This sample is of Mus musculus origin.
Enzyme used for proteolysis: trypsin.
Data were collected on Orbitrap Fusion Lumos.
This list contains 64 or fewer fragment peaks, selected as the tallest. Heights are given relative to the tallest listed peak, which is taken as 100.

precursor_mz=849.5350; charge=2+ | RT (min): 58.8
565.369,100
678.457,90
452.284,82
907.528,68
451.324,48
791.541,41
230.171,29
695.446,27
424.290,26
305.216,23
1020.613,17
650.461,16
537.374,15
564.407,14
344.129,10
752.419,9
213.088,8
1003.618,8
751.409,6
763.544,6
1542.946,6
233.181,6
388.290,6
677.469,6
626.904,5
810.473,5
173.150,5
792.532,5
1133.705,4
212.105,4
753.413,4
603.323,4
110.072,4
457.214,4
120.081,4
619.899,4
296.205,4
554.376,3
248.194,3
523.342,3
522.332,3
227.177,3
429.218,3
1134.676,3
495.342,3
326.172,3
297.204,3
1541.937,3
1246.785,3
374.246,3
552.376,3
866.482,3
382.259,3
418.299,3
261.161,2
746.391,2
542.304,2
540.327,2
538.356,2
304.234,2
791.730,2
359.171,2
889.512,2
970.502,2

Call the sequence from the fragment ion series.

For precursor m/z 849.5350 and charge 2+: neutral mass 1697.055 Da.

Reading from the C-terminal end, the y series starts at water plus a proton (19.018):
y1 451.324: +432.306 = K(+304.21)
y2 564.407: +113.083 = L/I
y3 695.446: +131.039 = M
y4 810.473: +115.027 = D
y5 907.528: +97.055 = P
y6 1020.613: +113.085 = L/I
y7 1133.705: +113.092 = L/I
y8 1246.785: +113.080 = L/I
Remainder from the last y ion to MH+: 451.28 = F with the terminal +304.21

b ladder, starting at 1.007 for a proton, read from the N-terminus:
b1 452.284: +451.277 = F with the terminal +304.21
b2 565.369: +113.085 = L/I
b3 678.457: +113.088 = L/I
b4 791.541: +113.084 = L/I
b6 1003.618: +212.077 = a gap (could be D + P, in either order)
b7 1134.676: +131.058 = M
Gap from the last b ion to MH+ - H2O: 545.38 = a gap (could be K(+304.21) + L/I, in either order)

Match: (tmtpro)-FLILPDMLK(tmtpro), calculated mass 1697.045 Da. The ladders do not distinguish L from I.

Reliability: 99%
Assigned peaks:
  120.081 immonium F
  213.088 int. PD
  227.177 int. LI
  305.216 intact tag
  326.172 int. LPD
  344.129 int. PDM
  424.290 a1
  451.324 y1
  452.284 b1
  457.214 int. LPDM
  537.374 a2
  564.407 y2
  565.369 b2
  650.461 a3
  678.457 b3
  695.446 y3
  763.544 a4
  791.541 b4
  810.473 y4
  889.512 y5-H2O
  907.528 y5
  1003.618 b6
  1020.613 y6
  1133.705 y7
  1134.676 b7
  1246.785 y8